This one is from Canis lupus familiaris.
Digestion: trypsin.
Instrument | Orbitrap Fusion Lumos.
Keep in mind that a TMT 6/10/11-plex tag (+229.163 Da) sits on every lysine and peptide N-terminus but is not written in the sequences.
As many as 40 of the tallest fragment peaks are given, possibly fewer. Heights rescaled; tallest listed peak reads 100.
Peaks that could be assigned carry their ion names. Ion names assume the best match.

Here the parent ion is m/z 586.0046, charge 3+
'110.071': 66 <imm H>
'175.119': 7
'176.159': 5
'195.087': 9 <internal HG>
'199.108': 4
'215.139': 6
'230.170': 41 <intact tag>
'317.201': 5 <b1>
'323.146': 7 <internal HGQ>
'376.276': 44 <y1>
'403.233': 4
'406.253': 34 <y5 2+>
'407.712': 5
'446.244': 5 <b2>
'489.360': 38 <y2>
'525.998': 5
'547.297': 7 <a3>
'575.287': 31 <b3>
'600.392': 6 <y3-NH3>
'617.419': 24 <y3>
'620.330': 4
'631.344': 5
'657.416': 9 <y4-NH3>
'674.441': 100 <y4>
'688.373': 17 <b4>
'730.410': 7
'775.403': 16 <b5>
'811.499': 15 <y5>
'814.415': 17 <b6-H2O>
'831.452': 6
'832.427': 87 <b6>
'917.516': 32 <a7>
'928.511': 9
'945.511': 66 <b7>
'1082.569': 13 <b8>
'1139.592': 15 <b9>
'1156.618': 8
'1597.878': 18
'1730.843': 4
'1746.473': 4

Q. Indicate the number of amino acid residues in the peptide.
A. Residues: 12.

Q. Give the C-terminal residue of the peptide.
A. That is lysine (K).

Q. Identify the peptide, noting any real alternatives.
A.
* SEELSGLHGQLK (99%)

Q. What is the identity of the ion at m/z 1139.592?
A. Ion: b9. m/z: 1139.592. Corresponds to the first 9 residues (SEELSGLHG), charge 1+.

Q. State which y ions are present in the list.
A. y1, y2, y3, y4 and y5.

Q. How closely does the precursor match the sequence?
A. Computed m/z 586.0050, giving -0.7 ppm error.